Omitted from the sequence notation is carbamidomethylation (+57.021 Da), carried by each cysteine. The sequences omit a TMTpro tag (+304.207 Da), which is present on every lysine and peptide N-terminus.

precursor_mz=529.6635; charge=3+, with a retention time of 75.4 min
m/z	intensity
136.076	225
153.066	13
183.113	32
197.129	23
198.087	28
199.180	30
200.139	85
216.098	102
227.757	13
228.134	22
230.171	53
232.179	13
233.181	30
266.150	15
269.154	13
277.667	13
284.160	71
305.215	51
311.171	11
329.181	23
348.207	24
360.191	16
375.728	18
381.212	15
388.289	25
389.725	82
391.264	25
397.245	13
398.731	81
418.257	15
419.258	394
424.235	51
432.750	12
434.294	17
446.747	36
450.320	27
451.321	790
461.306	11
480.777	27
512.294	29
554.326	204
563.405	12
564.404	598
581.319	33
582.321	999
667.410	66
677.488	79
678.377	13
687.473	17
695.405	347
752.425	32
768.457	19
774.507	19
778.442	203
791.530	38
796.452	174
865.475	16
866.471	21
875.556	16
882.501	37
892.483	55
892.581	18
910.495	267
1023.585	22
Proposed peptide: NYLTNLLK (secure)
Mods: only the fixed ones | Formula: C61[13C]14H125N13[15N]4O19 | Mass error: -0.1 ppm | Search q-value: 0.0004 | From protein: Cullin-1 (CUL1, Q13616) | Order not fixed by the main ion series: none
Fragment assignments:
136.076	225	Y immonium
153.066	13	none
183.113	32	none
197.129	23	none
198.087	28	internal TN-H2O
199.180	30	none
200.139	85	internal NL-CO
216.098	102	internal TN
227.757	13	none
228.134	22	internal NL
230.171	53	none
232.179	13	none
233.181	30	none
266.150	15	none
269.154	13	none
277.667	13	none
284.160	71	none
305.215	51	intact tag
311.171	11	internal LTN-H2O
329.181	23	internal LTN
348.207	24	none
360.191	16	none
375.728	18	none
381.212	15	none
388.289	25	none
389.725	82	none
391.264	25	a1
397.245	13	none
398.731	81	none
418.257	15	none
419.258	394	b1
424.235	51	none
432.750	12	none
434.294	17	y1-NH3
446.747	36	none
450.320	27	none
451.321	790	y1
461.306	11	none
480.777	27	none
512.294	29	none
554.326	204	a2
563.405	12	none
564.404	598	y2
581.319	33	none
582.321	999	b2
667.410	66	a3
677.488	79	y3
678.377	13	b3-NH3
687.473	17	none
695.405	347	b3
752.425	32	none
768.457	19	a4
774.507	19	y4-NH3
778.442	203	b4-H2O
791.530	38	y4
796.452	174	b4
865.475	16	none
866.471	21	none
875.556	16	y5-NH3
882.501	37	a5
892.483	55	b5-H2O
892.581	18	y5
910.495	267	b5
1023.585	22	b6

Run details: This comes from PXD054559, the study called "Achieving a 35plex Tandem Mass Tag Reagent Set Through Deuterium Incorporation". Source organism: Homo sapiens. Experimental condition: material: cells. The digesting enzyme was trypsin. The spectra were recorded with HCD fragmentation.